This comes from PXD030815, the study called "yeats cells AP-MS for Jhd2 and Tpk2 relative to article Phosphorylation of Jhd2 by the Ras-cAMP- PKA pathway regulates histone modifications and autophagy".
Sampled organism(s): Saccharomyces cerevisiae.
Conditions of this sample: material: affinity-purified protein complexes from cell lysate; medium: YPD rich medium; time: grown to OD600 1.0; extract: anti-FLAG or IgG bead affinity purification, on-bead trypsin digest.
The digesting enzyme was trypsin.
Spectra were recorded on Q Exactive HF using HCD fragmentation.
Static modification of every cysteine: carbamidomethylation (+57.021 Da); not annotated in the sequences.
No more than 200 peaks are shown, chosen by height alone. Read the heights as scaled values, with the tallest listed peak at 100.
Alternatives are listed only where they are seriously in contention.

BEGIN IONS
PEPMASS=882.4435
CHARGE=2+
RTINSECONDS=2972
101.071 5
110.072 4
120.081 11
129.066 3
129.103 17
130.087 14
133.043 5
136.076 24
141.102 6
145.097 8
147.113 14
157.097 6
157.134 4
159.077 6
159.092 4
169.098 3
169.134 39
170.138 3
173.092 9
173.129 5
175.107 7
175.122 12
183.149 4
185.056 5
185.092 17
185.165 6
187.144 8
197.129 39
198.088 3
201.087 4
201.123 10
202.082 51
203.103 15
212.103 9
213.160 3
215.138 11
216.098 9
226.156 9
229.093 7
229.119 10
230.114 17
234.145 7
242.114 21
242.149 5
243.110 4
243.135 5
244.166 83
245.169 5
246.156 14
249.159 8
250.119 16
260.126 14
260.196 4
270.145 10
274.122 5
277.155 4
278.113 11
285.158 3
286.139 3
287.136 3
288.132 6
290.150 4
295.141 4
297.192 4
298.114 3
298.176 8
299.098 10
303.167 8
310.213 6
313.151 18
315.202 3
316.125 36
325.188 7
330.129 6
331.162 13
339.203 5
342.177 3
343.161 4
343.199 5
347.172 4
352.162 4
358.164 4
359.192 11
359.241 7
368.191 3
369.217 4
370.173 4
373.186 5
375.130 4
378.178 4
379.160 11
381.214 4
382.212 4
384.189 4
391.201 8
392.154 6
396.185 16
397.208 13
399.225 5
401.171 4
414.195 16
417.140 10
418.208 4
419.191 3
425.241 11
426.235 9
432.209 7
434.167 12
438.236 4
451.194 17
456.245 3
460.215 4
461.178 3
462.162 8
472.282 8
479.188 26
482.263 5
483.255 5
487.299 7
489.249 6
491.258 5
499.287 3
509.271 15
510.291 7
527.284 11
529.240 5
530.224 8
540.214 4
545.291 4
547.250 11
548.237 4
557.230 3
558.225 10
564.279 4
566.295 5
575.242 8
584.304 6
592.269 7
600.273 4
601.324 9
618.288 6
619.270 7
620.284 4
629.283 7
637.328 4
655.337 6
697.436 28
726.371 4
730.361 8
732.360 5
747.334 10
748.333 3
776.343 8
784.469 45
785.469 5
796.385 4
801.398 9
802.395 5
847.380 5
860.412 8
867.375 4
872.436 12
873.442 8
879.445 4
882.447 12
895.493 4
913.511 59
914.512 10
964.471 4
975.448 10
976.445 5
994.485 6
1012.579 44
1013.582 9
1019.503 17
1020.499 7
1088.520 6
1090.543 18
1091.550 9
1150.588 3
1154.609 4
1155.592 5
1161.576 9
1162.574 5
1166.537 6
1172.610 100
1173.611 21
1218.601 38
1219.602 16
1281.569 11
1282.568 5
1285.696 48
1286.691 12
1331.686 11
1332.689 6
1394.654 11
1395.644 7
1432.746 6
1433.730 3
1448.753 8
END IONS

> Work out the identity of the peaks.
y2 +AR at 246.156, y3 +I at 359.241, y4 +Q at 487.299, y6 +PI at 697.436, y7 +S at 784.469, y8 +E at 913.511, y9 +V at 1012.579, y10 +C at 1172.610, y11 +L at 1285.696, y12 +Y at 1448.753, b2 +SN at 202.082, b3 +N at 316.125, b4 +Y at 479.188, b5 +L at 592.269, y8-H2O at 895.493, y10-H2O at 1154.609, y10-NH3 at 1155.592, b2-NH3 at 185.056, b3-H2O at 298.114, b3-NH3 at 299.098, b4-H2O at 461.178, b4-NH3 at 462.162, b5-NH3 at 575.242, a3 at 288.132, a4 at 451.194, a5 at 564.279, precursor++ at 882.447, internal SPI at 298.176, internal PIQ at 339.203, internal NYL at 391.201, internal NNY at 392.154, internal SPIQ at 426.235, immonium Q at 101.071, immonium C(cam) at 133.043, immonium Y at 136.076, y7 iso1 at 785.469, y8 iso1 at 914.512, y9 iso1 at 1013.582, y10 iso1 at 1173.611, y11 iso1 at 1286.691

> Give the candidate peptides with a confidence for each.
SNNYLCVESPIQIAR
Conf.: almost certain

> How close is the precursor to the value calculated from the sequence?
theoretical_mz=882.4409; error=+3.0 ppm.